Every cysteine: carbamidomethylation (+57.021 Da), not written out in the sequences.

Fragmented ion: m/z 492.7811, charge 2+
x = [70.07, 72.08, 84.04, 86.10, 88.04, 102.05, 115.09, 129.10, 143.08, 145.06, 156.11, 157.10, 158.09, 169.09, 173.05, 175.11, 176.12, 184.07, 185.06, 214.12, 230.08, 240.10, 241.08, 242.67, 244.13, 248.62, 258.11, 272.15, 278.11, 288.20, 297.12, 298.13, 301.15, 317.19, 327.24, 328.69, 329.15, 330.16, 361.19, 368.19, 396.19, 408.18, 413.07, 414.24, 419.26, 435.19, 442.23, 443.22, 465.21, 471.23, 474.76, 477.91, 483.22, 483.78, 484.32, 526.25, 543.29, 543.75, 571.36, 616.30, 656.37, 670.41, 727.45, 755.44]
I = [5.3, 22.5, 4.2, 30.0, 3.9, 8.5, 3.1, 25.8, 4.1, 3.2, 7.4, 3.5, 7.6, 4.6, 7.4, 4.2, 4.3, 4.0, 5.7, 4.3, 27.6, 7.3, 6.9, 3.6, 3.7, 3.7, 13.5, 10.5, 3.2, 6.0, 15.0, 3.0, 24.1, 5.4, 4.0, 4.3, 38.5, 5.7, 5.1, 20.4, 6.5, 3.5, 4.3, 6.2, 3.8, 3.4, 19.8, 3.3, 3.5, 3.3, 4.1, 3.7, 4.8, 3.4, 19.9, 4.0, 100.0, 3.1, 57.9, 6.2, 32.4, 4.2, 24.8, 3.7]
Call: EQGVSPVLR [almost certain, 99%]
Modified residues: none; Formula: C42H73N13O14; Mass error: +7.8 ppm; Intensity explained: 37%; Cleavages seen: 5 of 8; Measured neutral mass: 983.548 Da
Peaks accounted for: 571.36: y5, 86.10: imm(L/I), 727.45: y7, 72.08: imm(V), 484.32: y4, 297.12: b3-H2O, 258.11: b2, 102.05: a1, 158.09: y1-NH3, 240.10: b2-H2O, 241.08: b2-NH3, 396.19: b4-H2O, 288.20: y2, 70.07: imm(P), 483.22: b5-H2O, 84.04: imm(E-H2O), 670.41: y6, 419.26: y8-H2O++, 244.13: int(GVS), 242.67: y4++, 483.78: prec-H2O++

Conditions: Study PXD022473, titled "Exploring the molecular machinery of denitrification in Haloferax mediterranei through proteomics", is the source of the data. The sample under study is from Haloferax mediterranei ATCC 33500. Sample conditions: strain: R-4 (ATCC 33500); material: membrane fraction (detergent micelles); genotype: wild type; treatment: anaerobic with 50 mM nitrate (denitrifying); time: 6 days anaerobic incubation; medium: 20% salt water with 0.5% yeast extract; extract: Triton X-100 solubilised membrane proteins; method: reversed-phase peptide LC, positive ESI QTOF, Auto MS/MS. Protein digestion was performed with trypsin. The data were collected using CID fragmentation.